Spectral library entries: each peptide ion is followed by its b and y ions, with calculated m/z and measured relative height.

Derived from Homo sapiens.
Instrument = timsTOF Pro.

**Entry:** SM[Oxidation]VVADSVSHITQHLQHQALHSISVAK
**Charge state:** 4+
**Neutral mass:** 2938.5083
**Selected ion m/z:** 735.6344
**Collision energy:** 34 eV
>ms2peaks
515.237, 100.0 b10++
899.490, 69.8 y16++
1254.159, 67.6 y23++
235.075, 64.8 b2
1053.605, 58.8 y10
604.366, 57.1 y6
854.509, 57.1 y8
334.143, 52.2 b3
622.303, 51.1 b12++
1068.077, 47.8 y19++
1303.693, 46.1 y24++
686.332, 45.6 b13++
1117.611, 45.6 y20++
1218.641, 42.3 y22++
925.547, 41.2 y9
1024.561, 39.0 y18++
875.433, 37.4 b16++
741.425, 34.6 y7
619.276, 33.5 b6
504.249, 32.4 b5
433.212, 30.8 b4
1190.664, 24.7 y11

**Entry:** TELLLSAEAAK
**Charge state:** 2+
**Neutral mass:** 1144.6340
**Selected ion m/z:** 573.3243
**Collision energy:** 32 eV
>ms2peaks
915.551, 100.0 y9
802.467, 89.9 y8
689.383, 89.3 y7
344.182, 85.3 b3
489.267, 81.9 y5
418.230, 79.2 y4
289.187, 76.5 y3
231.098, 67.8 b2
576.299, 35.6 y6
1044.594, 26.9 y10

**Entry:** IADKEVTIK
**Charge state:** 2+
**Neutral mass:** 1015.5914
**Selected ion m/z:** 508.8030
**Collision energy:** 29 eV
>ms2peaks
460.313, 100.0 y4
361.245, 98.3 y3
717.451, 95.8 y6
589.356, 75.4 y5
903.515, 66.1 y8
832.477, 64.4 y7
557.293, 55.9 b5
757.409, 40.7 b7

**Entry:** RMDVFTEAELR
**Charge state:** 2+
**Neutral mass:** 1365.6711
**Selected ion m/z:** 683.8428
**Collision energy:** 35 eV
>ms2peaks
288.203, 100.0 y2
403.176, 74.6 b3
964.510, 66.1 y8
1079.483, 46.7 b9
502.244, 42.4 b4
649.313, 39.4 b5
879.403, 33.9 b7
718.373, 27.9 y6
1079.537, 17.6 y9

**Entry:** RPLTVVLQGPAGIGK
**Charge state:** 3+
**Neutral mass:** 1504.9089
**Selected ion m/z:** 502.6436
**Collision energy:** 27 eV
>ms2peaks
666.430, 100.0 b6
779.514, 99.3 b7
333.719, 91.8 b6++
468.293, 74.8 b4
599.351, 70.4 y7
374.240, 65.2 y4
567.361, 63.7 b5
542.330, 60.7 y6
907.572, 53.3 b8
840.494, 52.6 y9
727.410, 51.1 y8

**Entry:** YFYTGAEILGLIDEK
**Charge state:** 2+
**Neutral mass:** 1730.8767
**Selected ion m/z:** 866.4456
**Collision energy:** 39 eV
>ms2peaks
674.372, 100.0 y6
504.266, 95.1 y4
900.540, 87.8 y8
1100.620, 87.0 y10
575.250, 85.4 b4
1421.752, 72.4 y13
703.309, 70.8 b6
391.182, 67.5 y3
1029.583, 65.9 y9
311.139, 62.6 b2
832.351, 59.3 b7
474.202, 58.5 b3
1258.689, 54.5 y12
787.456, 53.7 y7
945.435, 45.5 b8
1157.641, 45.5 y11
617.350, 44.7 y5
632.271, 19.5 b5

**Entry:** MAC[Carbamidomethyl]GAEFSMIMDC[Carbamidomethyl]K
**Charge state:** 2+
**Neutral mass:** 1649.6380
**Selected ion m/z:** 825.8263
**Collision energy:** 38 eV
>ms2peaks
1098.442, 100.0 b10
363.116, 75.9 b3
307.143, 73.0 y2
620.217, 67.4 b6
553.211, 66.0 y4
884.367, 62.4 y7
666.295, 61.7 y5
422.170, 53.9 y3
491.174, 53.9 b5
797.335, 53.9 y6
1231.516, 53.2 y10
1288.537, 53.2 y11
985.358, 47.5 b9
767.285, 44.0 b7
1229.482, 38.3 b11
1160.479, 36.2 y9
1031.436, 17.7 y8

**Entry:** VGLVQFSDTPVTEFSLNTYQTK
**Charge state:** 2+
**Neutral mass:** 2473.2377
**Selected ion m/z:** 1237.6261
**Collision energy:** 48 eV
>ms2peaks
1373.695, 100.0 b13
1520.763, 89.0 b14
497.308, 71.3 b5
846.436, 61.8 b8
640.330, 59.6 y5
954.489, 47.8 y8
539.282, 46.3 y4
754.373, 46.3 y6
1331.648, 46.3 y11
947.483, 42.7 b9
1143.604, 25.0 b11

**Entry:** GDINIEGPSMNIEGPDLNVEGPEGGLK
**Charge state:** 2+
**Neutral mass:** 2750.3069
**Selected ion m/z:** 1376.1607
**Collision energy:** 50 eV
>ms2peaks
786.399, 100.0 y8
883.416, 85.4 b9
513.267, 76.0 b5
1128.499, 71.9 b11
600.335, 69.8 y6
885.468, 64.6 y9
999.511, 52.1 y10
657.357, 43.8 y7

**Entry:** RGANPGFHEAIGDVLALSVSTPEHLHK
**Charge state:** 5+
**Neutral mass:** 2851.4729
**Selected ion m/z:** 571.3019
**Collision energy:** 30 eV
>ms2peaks
661.815, 100.0 b13++
700.353, 86.0 b7
519.249, 77.4 b10++
399.210, 60.0 b4
483.731, 59.4 b9++
760.410, 54.9 y6
553.284, 51.8 b6
861.458, 47.3 y7
624.341, 37.5 y11++
496.263, 35.9 b5
663.357, 33.6 y5
837.411, 28.2 b8
966.454, 27.6 b9
1047.558, 27.6 y9
575.791, 26.7 b11++
659.859, 26.7 y12++
711.350, 26.7 b14++
397.256, 25.4 y3
534.315, 22.9 y4
284.172, 21.9 y2
948.490, 17.1 y8
1134.590, 13.0 y10

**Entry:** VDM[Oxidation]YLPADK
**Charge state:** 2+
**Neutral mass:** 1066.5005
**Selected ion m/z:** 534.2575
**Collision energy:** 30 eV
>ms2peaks
430.230, 100.0 y4
706.377, 70.9 y6
262.140, 49.8 y2
525.201, 48.5 b4
543.314, 38.1 y5
853.412, 33.1 y7
638.285, 30.8 b5
362.138, 30.1 b3
968.439, 27.4 y8
806.375, 25.8 b7
333.177, 22.4 y3

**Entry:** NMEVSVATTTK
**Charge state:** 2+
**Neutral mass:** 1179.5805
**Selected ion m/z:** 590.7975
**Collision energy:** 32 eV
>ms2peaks
935.504, 100.0 y9
246.091, 88.8 b2
375.133, 83.7 b3
707.393, 75.8 y7
521.293, 75.3 y5
620.361, 56.7 y6
450.256, 48.9 y4
349.208, 47.8 y3
731.339, 41.0 b7
474.202, 31.5 b4
806.462, 23.0 y8

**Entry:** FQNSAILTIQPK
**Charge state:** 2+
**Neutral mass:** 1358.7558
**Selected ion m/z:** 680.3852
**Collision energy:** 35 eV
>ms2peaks
276.134, 100.0 b2
970.593, 59.9 y9
812.524, 58.0 y7
390.177, 39.7 b3
548.246, 39.3 b5
883.561, 37.4 y8
586.356, 34.3 y5
1084.636, 34.3 y10
244.166, 31.9 y2
699.440, 31.1 y6

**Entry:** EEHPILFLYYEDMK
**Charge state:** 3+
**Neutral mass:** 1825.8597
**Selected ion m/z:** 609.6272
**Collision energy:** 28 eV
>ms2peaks
866.441, 100.0 b7
848.349, 74.3 y6
481.220, 70.9 y7++
685.286, 60.8 y5
606.288, 59.5 b5
522.223, 58.8 y4
278.153, 58.1 y2
396.151, 57.4 b3
961.434, 35.1 y7
979.525, 31.1 b8
719.372, 30.4 b6
490.266, 21.6 b8++
1108.502, 12.8 y8